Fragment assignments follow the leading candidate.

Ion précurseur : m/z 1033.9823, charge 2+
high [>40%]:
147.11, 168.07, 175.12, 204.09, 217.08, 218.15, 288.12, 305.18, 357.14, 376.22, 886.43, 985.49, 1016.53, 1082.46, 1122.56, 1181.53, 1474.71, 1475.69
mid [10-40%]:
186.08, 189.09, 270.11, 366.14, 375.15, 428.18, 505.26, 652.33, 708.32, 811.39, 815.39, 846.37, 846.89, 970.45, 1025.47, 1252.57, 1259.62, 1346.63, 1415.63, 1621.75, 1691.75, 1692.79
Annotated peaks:
  147.11 y1
  218.15 y2
  305.18 y3
  376.22 y4
  505.26 y5
  652.33 y6
  815.39 y7
  886.43 y8
  985.49 y9
  1122.56 y10
  1259.62 y11
  1346.63 y12
  1474.71 y14
  1621.75 y15
  811.39 y15++
  1692.79 y16
  217.08 b2
  288.12 b3
  375.15 b4
  1082.46 b11
  1181.53 b12
  1252.57 b13
  1415.63 b14
  708.32 b14++
  1691.75 b16
  846.37 b16++
  270.11 b3-H2O
  357.14 b4-H2O
  428.18 b5-H2O
  189.09 a2
  1025.47 precursor-NH3++
Suggested sequence: SEASAFGASHHVAYFEASAK (confident, 99%)
PTMs: none
Explained intensity: 74%
Cleavages seen: 17 of 19
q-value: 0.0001
Stretches of unproven order: S1-E2, G7-A8

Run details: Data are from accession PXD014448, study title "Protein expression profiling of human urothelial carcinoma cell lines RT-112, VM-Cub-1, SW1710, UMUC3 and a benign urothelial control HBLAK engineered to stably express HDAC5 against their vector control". The origin of the sample is Homo sapiens. Sample details: strain: HBLAK; material: cultured cells; genotype: empty vector control; health: benign urothelial; medium: CnT-Prime epithelial culture medium. enzyme=trypsin. Precursors were fragmented using HCD; instrument: Q Exactive.